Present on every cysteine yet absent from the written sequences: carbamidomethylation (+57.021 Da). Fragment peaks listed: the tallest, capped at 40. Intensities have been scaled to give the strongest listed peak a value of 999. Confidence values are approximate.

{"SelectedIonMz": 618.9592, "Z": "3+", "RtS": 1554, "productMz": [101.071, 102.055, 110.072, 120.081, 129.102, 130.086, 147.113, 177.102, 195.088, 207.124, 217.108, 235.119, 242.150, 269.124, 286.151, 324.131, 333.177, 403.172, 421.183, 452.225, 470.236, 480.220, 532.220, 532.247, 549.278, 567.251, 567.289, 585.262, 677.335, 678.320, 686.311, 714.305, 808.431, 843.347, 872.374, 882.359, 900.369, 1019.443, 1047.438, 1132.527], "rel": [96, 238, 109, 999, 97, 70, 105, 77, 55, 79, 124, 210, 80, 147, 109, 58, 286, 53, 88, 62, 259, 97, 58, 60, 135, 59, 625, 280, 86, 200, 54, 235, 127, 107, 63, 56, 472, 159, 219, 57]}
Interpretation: ERPSDEEGFLQPHGEK
Confidence in the match: confident, 99%
Runners-up: none
Modifications: none
Elemental formula: C79H119N23O29
Monoisotopic mass: 1853.8544 Da
Mass error: +0.7 ppm
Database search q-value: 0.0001
Source protein: Inositol 1,4,5-trisphosphate-gated calcium channel ITPR3 (Itpr3, P70227)
Protein positions: 1149-1164
Organism: Mus musculus
Precursor neutral mass: 1853.856 Da
Peak identities:
101.07 imm(Q)
102.06 a1+
110.07 imm(H)
120.08 imm(F)
129.10 y1-H2O+
130.09 y1-NH3+
147.11 y1+
195.09 internal-HG
207.12 internal-PH-CO
235.12 internal-PH
242.15 internal-LQ
269.12 b2-NH3+
286.15 b2+
324.13 internal-HGE
333.18 y3+
421.18 internal-PHGE
452.23 b4-H2O+
470.24 b4+
549.28 y5-H2O+
567.25 b5-H2O+
567.29 y5+
585.26 b5+
677.34 y6-H2O+
678.32 y6-NH3+
686.31 a6+
714.31 b6+
808.43 y7+
843.35 b7+
872.37 a8+
882.36 b8-H2O+
900.37 b8+
1019.44 a9+
1047.44 b9+

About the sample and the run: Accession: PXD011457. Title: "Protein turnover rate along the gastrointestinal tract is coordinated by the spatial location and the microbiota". Organism of origin: Mus musculus. Sample conditions: fraction: SAX fraction pH 3. Proteolysis was carried out with trypsin. Note that fragmentation was by HCD.